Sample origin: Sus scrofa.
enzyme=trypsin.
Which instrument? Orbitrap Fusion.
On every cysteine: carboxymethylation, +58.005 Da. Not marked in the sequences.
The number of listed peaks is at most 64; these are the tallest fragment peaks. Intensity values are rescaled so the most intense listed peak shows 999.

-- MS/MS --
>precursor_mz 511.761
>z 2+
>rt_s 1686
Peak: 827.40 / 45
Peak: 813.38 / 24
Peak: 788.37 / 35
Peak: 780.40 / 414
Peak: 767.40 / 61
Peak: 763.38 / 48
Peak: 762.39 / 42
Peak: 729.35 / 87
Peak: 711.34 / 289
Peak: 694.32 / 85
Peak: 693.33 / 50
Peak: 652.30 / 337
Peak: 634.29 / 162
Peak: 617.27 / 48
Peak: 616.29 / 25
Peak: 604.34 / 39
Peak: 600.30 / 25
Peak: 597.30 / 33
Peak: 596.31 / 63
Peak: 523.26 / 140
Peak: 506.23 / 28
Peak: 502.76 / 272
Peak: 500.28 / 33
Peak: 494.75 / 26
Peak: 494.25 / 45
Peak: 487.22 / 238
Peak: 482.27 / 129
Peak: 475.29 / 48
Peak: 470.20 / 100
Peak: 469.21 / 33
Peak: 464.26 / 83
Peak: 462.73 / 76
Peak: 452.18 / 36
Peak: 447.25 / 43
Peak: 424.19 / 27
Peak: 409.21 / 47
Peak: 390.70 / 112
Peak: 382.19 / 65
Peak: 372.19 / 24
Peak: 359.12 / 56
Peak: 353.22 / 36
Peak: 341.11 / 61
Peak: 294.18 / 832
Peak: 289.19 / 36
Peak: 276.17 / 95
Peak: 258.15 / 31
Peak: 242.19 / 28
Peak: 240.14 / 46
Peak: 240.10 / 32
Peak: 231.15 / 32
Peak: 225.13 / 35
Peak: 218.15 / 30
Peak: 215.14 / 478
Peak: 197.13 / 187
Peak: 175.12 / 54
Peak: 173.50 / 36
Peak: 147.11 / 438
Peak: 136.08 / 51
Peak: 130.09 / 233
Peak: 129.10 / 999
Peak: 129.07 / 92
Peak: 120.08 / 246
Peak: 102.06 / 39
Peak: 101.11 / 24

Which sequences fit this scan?
EIKENDFK (very high)

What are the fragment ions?
immonium K (101.11) | a1 (102.06) | immonium F (120.08) | y1-H2O (129.10) | y1-NH3 (130.09) | y1 (147.11) | a2 (215.14) | b2-H2O (225.13) | int(KE-H2O) (240.14) | int(IK) (242.19) | int(KE) (258.15) | y2-H2O (276.17) | y2 (294.18) | int(END-H2O) (341.11) | b3-H2O (353.22) | int(END) (359.12) | int(KEN) (372.19) | y6-NH3++ (382.19) | y6++ (390.70) | y3 (409.21) | y7++ (447.25) | b4-H2O (482.27) | int(KEND) (487.22) | b4 (500.28) | parent-H2O++ (502.76) | y4-NH3 (506.23) | y4 (523.26) | b5-H2O (596.31) | y5-H2O (634.29) | y5 (652.30) | b6-H2O (711.34) | b6 (729.35) | y6-H2O (762.39) | y6-NH3 (763.38) | y6 (780.40)
Another precursor seems to contribute: QQYESVAAK [z=2] - y2 (218.15) | y3 (289.19) | y5 (475.29) | y6 (604.34) | y7 (767.40)